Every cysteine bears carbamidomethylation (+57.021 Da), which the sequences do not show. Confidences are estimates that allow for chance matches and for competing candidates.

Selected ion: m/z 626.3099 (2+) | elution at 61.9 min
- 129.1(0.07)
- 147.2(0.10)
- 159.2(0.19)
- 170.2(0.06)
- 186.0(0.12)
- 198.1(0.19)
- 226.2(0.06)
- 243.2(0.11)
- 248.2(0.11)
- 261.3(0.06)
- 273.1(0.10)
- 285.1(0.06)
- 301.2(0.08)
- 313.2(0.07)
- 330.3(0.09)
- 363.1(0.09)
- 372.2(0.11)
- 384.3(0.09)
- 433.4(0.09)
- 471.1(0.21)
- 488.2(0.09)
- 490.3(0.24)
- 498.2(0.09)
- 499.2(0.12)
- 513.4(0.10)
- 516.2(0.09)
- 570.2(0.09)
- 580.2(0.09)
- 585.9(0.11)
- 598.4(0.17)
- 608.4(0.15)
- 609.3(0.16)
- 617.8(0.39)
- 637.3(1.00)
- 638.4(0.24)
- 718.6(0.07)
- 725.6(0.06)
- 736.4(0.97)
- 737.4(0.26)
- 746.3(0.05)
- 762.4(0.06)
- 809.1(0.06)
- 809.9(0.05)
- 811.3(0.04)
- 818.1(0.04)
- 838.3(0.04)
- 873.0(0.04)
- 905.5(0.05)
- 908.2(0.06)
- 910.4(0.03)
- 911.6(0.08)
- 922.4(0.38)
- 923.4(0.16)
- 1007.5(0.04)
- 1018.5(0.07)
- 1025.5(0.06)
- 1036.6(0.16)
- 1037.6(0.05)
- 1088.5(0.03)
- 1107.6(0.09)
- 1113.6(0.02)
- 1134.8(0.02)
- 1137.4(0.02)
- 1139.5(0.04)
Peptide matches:
#1 GSANWVFGGQTK, almost certain, 99%
Modified residues: none | Molecular formula: C56H82N16O17 | Mass error: +0.7 ppm | Backbone bonds with an ion: 9 of 11 | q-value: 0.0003 | Protein: Titin isoform X1 (ttn.2, A0AC58GHF7) | Location: 27283-27294 | Taxon: Danio rerio | Precursor neutral mass: 1250.605 Da | Stretches of unproven order: G1-S2, G9-Q10
Fragment ions: y1 147.2, y2 248.2, y4 433.4, y5 490.3, y6 637.3, y7 736.4, y8 922.4, y9 1036.6, y10 1107.6, b4 330.3, b5 516.2, b7 762.4, y1-18 129.1, y7-18 718.6, y8-17 905.5, y9-18 1018.5, b3-18 198.1, b4-17 313.2, b5-18 498.2, b5-17 499.2, b11-17 1088.5, a5 488.2, precursor-18(2+) 617.8, immonium W 159.2, y6 13C 638.4, y7 13C 737.4, y8 13C 923.4, y9 13C 1037.6

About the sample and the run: Organism: Danio rerio. Recorded for this sample: material: extracellular vesicles. The peptides come from proteins digested with trypsin. Fragment spectra were generated by HCD and measured on LTQ Orbitrap. Fragments were measured at unit resolution, so match them within 0.5 m/z.